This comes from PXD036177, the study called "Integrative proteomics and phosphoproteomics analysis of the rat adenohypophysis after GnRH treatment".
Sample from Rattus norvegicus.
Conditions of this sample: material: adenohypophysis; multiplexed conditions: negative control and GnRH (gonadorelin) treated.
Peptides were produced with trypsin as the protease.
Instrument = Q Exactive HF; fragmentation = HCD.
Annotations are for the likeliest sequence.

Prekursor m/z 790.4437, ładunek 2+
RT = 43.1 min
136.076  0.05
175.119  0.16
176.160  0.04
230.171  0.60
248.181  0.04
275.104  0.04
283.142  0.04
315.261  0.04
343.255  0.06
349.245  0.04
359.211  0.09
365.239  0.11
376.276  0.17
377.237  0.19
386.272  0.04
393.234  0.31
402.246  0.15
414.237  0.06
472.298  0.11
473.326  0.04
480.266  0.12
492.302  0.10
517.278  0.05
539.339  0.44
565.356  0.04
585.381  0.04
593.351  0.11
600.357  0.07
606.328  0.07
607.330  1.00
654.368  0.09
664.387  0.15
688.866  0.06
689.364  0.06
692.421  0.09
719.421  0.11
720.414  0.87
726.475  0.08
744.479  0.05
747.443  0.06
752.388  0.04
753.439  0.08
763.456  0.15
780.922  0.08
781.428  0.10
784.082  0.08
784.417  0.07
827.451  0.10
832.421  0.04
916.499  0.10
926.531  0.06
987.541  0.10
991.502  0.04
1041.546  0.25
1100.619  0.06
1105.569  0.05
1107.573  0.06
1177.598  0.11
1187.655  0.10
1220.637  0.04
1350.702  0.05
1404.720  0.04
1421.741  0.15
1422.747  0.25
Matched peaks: y1 = 376.276 | y2 = 539.339 | y3 = 654.368 | y4 = 753.439 | y5 = 916.499 | y6 = 987.541 | y7 = 1100.619 | y8 = 1187.655 | b1 = 393.234 | b2 = 480.266 | b3 = 593.351 | b4 = 664.387 | b5 = 827.451 | b7 = 1041.546 | a1 = 365.239 | a3 = 565.356 | imm(Y) = 136.076 | whole tag = 230.171
Peptide call: (tmt)-YSLAYVDYK(tmt)
Estimated probability: 99%
Modified residues: a TMT 6/10/11-plex tag on the N-terminus and a TMT 6/10/11-plex tag on K9
Share of listed intensity explained: 36%
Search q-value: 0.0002
Protein's organism: Rattus norvegicus
Precursor neutral mass: 1578.873 Da
Likely co-fragmented peptide: (tmt)-ELQFSVEDINR, charge 2, m/z 789.92; its peaks: y1 = 175.119 | y3 = 402.246 | b2 = 472.298 | b3 = 600.357 | y7 = 832.421 | b8 = 1177.598 | b10 = 1404.720